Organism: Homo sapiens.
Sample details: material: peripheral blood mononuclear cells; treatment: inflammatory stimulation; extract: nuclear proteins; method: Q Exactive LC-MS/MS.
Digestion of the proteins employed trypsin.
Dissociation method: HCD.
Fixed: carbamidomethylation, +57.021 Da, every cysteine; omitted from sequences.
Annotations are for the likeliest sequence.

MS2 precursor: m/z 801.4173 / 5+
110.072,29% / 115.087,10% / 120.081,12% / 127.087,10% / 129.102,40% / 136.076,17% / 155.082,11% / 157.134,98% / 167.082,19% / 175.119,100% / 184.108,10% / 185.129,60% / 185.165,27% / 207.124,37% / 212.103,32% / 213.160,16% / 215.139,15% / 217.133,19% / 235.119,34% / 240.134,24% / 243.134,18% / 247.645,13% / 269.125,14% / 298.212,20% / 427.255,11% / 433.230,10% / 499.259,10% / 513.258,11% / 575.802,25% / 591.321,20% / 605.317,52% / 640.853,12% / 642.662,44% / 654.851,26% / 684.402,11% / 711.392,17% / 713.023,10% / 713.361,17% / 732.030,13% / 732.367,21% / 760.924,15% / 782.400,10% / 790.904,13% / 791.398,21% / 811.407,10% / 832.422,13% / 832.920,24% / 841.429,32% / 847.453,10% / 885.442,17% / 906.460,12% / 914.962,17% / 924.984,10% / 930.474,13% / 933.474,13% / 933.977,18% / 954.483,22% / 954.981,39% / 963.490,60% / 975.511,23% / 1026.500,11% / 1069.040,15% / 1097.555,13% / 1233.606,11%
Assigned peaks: y1 +R 175.119, y3²⁺ +YR 247.645, y6²⁺ +LEE 433.230, y8²⁺ +RE 575.802, y12²⁺ 790.904, y13²⁺ +T 841.429, y14²⁺ +F 914.962, y15²⁺ +P 963.490, y15³⁺ 642.662, y17²⁺ +PN 1069.040, y17³⁺ 713.023, y18²⁺ +G 1097.555, y18³⁺ 732.030, b2 +AI 185.129, b3 +I 298.212, b4 +E 427.255, b7 +KEY 847.453, b8 +Q 975.511, b10²⁺ +PH 605.317, b11²⁺ +V 654.851, b12²⁺ +I 711.392, b13²⁺ +V 760.924, y13-H2O²⁺ 832.422, y13-NH3²⁺ 832.920, y15-H2O²⁺ 954.483, y15-NH3²⁺ 954.981, y21-NH3²⁺ 1233.606, a2 157.134, internal GP-CO 127.087, internal GP 155.082, internal PN-CO 184.108, internal VI-CO 185.165, internal PH-CO 207.124, internal PN 212.103, internal VI 213.160, internal TL 215.139, internal PH 235.119, internal IE 243.134, internal GPN 269.125, imm(H) 110.072, imm(F) 120.081, imm(Y) 136.076, y17³⁺ M+1 713.361, y18³⁺ M+1 732.367
Ranked matches:
1) AIIEKEYQPHVIVSTTGPNPFTTLTDRELEEYRR (99%)
Theoretical neutral mass: 4002.0487 Da
Precursor mass error: +0.4 ppm
Backbone bonds with an ion: 19 of 33
Protein: Alpha-adducin (ADD1, P35611)
Precursor neutral mass: 4002.050 Da
Order taken from the database: A1-I2, K5-Y7, P9-H10, S14-T16, P18-N19, T23-D26, R27-E28, L29-E31, Y32-R33